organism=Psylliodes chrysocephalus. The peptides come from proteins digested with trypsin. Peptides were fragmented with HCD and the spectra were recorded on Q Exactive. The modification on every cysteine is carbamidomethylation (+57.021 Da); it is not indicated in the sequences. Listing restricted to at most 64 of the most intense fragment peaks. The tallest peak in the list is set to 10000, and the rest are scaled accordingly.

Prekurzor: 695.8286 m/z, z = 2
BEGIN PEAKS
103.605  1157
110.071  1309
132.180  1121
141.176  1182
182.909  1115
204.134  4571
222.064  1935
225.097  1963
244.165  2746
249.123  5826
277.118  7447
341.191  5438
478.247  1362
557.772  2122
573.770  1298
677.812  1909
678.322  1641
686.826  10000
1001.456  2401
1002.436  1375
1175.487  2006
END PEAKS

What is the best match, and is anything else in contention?
EFIEQEHHHGK
Probability: 99%

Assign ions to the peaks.
110.071 -> imm. H, 204.134 -> y2, 249.123 -> a2, 277.118 -> b2, 341.191 -> y3, 478.247 -> y4, 557.772 -> y9++, 686.826 -> precursor-H2O++, 1001.456 -> y8

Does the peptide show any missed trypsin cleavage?
No missed cleavages.